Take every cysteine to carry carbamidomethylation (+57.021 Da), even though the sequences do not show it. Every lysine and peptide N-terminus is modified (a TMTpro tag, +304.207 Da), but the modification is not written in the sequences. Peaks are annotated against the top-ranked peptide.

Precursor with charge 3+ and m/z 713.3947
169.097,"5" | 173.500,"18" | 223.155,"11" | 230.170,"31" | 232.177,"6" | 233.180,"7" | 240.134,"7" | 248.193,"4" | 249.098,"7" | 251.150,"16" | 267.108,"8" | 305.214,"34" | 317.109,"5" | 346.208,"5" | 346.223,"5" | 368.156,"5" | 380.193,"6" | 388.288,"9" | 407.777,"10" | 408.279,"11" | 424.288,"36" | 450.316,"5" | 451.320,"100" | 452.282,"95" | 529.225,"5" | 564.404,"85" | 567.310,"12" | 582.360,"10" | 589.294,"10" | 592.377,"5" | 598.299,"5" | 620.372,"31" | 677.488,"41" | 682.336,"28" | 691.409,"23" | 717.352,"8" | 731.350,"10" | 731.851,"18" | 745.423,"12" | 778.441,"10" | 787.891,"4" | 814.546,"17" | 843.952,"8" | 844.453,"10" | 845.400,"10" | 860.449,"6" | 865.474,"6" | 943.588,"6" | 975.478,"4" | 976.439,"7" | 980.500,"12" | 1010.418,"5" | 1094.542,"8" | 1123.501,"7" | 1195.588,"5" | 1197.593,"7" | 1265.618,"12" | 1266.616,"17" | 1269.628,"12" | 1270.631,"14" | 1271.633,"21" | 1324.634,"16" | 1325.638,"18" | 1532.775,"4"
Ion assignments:
- y1 +K, 451.32
- y2 +I, 564.40
- y3 +L, 677.49
- y4 +H, 814.55
- y4 2+, 407.78
- y5 +E, 943.59
- y13 2+, 843.95
- b1 +F, 452.28
- b3 +PA, 620.37
- b4 +A, 691.41
- b5 +S, 778.44
- b6 +S, 865.47
- b7 +D, 980.50
- b8 +N, 1094.54
- b9 +T, 1195.59
- b10 +E, 1324.63
- b11 2+ +H, 731.35
- b12 2+ +L, 787.89
- a1, 424.29
- a3, 592.38
- internal PA, 169.10
- internal HL-CO, 223.16
- internal PAA, 240.13
- internal EH-H2O, 249.10
- internal HL, 251.15
- internal EH, 267.11
- internal SDN, 317.11
- internal TEH, 368.16
- internal EHL, 380.19
- internal PAASSD, 529.23
- cleaved tag, 305.21
- y13 2+ M+1, 844.45
- b10 M+1, 1325.64
First choice: FPAASSDNTEHLIK
Confidence: near certain
Monoisotopic mass: 2137.1665 Da
Precursor mass error: -2.0 ppm
Matched intensity: 67%
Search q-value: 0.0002
Protein match: Phosphatidylinositol 3-kinase regulatory subunit alpha (Pik3r1, Q63787)
Position in protein: 275-288
Protein's organism: Rattus norvegicus
Neutral mass: 2137.162 Da
Residues the ladder does not order: P2-A3

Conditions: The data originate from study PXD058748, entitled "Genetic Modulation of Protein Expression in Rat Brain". Source species: Rattus norvegicus. For digestion, trypsin was used. Acquisition: HCD on Orbitrap Fusion.